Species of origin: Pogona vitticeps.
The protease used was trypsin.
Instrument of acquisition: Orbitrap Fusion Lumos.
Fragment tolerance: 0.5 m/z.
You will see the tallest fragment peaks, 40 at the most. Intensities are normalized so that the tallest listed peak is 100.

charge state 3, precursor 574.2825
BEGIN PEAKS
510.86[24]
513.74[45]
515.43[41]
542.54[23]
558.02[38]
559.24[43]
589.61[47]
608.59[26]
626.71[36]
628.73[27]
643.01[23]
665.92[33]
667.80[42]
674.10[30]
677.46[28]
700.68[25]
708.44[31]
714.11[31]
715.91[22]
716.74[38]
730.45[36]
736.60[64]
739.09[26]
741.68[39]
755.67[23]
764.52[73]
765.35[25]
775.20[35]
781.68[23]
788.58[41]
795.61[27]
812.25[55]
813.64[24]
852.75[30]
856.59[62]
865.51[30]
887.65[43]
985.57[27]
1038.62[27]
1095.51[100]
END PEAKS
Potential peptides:
1. MRETAFEDDLQLPR (99%)
Calculated monoisotopic mass: 1719.8250 Da
Share of listed intensity explained: 28%
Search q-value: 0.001
Organism: Pogona vitticeps
Fragment annotation: 513.74 y4; 589.61 b5; 608.59 y5-H2O; 626.71 y5; 736.60 b6; 741.68 y6; 795.61 y13++; 856.59 y7; 865.51 b7; 985.57 y8